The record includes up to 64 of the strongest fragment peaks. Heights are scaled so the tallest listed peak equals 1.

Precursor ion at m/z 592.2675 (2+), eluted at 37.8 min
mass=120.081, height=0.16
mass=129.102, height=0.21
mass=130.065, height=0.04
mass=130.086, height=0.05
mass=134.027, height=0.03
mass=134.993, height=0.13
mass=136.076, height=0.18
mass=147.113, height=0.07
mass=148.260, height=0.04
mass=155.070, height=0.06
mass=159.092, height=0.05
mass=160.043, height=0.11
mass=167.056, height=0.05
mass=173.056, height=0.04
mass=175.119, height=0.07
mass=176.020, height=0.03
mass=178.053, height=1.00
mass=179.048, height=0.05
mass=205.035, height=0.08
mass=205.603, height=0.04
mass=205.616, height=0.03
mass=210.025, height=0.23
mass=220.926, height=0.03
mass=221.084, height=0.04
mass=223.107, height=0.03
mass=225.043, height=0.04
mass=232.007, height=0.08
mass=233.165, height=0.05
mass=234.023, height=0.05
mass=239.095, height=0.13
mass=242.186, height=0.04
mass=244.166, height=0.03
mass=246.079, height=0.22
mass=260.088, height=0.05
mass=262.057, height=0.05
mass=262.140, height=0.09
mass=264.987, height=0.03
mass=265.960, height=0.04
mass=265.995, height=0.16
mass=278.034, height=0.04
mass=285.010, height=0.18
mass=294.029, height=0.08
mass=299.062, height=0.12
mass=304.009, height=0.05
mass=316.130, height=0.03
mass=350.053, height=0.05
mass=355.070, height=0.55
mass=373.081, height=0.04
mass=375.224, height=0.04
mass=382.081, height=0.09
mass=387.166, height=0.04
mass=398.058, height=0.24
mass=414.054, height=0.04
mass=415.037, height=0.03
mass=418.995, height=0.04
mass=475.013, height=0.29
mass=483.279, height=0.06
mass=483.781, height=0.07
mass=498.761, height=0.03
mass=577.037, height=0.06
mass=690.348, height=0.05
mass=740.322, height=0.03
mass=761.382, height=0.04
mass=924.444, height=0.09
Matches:
1. DGSYAWEIKD (0.85)
Modified residues: none
Calculated monoisotopic mass: 1182.5193 Da
Share of listed intensity explained: 10%
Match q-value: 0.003
Protein: LRP chaperone MESD (MESD, Q14696)
Position in protein: 163-172
Precursor neutral mass: 1182.520 Da
Peptide ends: one end was not made by the enzyme
Residues whose order the peaks leave open: D1-G2, W6-E7, K9-D10
Annotated peaks:
- 262.140: y2
- 375.224: y3
- 690.348: y5
- 761.382: y6
- 924.444: y7
- 173.056: b2
- 260.088: b3
- 136.076: imm Y
- 159.092: imm W

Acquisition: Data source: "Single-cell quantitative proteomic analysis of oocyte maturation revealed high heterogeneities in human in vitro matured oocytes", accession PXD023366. Biological source: Homo sapiens. Experimental condition: material: oocyte (single cell); time: germinal vesicle stage; treatment: none (immature). The digestion used trypsin. Setup: Q Exactive HF, HCD.